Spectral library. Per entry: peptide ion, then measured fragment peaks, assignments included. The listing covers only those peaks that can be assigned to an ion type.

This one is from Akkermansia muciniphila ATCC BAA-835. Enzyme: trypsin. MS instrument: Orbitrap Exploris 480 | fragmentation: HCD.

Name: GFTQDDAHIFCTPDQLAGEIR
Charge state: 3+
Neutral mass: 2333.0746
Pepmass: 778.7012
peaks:
101.07 Th, 16 imm Q
110.07 Th, 31 imm H
120.08 Th, 55 imm F
175.12 Th, 17 y1
177.10 Th, 69 a2
205.10 Th, 21 b2
213.09 Th, 16 int. PD
230.11 Th, 15 int. TQ
288.20 Th, 26 y2
341.15 Th, 23 int. PDQ
427.68 Th, 12 b8-H2O²⁺
439.16 Th, 10 int. DDAH
474.27 Th, 50 y4
499.77 Th, 32 y9²⁺
545.30 Th, 100 y5
658.39 Th, 44 y6
769.42 Th, 18 y7-NH3
786.45 Th, 34 y7
800.41 Th, 10 y14²⁺
872.36 Th, 10 b8
901.48 Th, 35 y8
985.44 Th, 16 b9
998.53 Th, 72 y9
1065.51 Th, 23 y19²⁺
1099.57 Th, 10 y10
1132.49 Th, 15 b10
1202.58 Th, 20 y11
1235.52 Th, 11 b11
1336.55 Th, 12 b12
1349.65 Th, 27 y12
1462.74 Th, 12 y13
Conf.: 99%

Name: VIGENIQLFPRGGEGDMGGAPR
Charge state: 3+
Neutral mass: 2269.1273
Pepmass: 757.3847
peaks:
185.16 Th, 31 a2
200.14 Th, 3 int. NI-CO
213.16 Th, 9 b2
228.13 Th, 2 int. NI
255.15 Th, 2 y2-NH3
270.18 Th, 3 b3
272.17 Th, 1 y2
301.11 Th, 3 int. GEN
399.23 Th, 1 b4
414.20 Th, 2 int. IGEN
496.24 Th, 2 b5-NH3
513.27 Th, 1 b5
588.29 Th, 9 y6
620.28 Th, 1 y13-NH3²⁺
628.79 Th, 13 y13²⁺
702.33 Th, 14 y14²⁺
737.38 Th, 1 b7-NH3
760.34 Th, 1 y8
814.38 Th, 4 y16-NH3²⁺
822.90 Th, 28 y16²⁺
879.44 Th, 10 y17²⁺
936.46 Th, 19 y18²⁺
1000.99 Th, 5 y19²⁺
1003.43 Th, 1 y11
1020.50 Th, 2 y20-H2O²⁺
1020.98 Th, 5 y20-NH3²⁺
1029.50 Th, 100 y20²⁺
1086.04 Th, 7 y21²⁺
1239.55 Th, 2 y13-NH3
Conf.: 99%